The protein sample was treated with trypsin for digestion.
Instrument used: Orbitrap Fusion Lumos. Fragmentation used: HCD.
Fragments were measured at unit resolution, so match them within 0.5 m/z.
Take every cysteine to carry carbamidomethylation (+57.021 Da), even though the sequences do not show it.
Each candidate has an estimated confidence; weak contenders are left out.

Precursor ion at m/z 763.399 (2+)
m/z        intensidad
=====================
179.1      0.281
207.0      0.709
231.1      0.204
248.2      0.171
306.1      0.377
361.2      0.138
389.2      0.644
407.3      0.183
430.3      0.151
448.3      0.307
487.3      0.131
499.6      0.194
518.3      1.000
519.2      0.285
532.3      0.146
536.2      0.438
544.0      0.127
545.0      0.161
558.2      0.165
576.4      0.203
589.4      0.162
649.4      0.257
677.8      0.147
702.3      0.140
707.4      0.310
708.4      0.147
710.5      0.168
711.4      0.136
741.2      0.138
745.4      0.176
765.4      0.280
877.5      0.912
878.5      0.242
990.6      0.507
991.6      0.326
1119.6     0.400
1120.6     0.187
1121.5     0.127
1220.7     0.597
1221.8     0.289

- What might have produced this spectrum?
  1. (carb)-YVTEIIGMQSITK | 90%

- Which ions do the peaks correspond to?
  a1 179.1, b1 207.0, y2-NH3 231.1, y2 248.2, b2 306.1, y3 361.2, b3-H2O 389.2, b3 407.3, y4-H2O or y8-H2O 2+ 430.3, y4 448.3, b4-H2O 518.3, b4-H2O isotope 519.2, b4 536.2, y5 576.4, b5 649.4, y6 707.4, y6 isotope 708.4, y8 877.5, y8 isotope 878.5, y9 990.6, y9 isotope 991.6, y10 1119.6, y10 isotope 1120.6, y11 1220.7, y11 isotope 1221.8

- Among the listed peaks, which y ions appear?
  y2, y3, y4, y5, y6, y8, y9, y10 and y11.

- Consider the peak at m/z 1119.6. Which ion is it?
  m/z 1119.6 is assigned as y10, that is, the last 10 residues (EIIGMQSITK), charge 1+.

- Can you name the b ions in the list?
  b1, b2, b3, b4 and b5.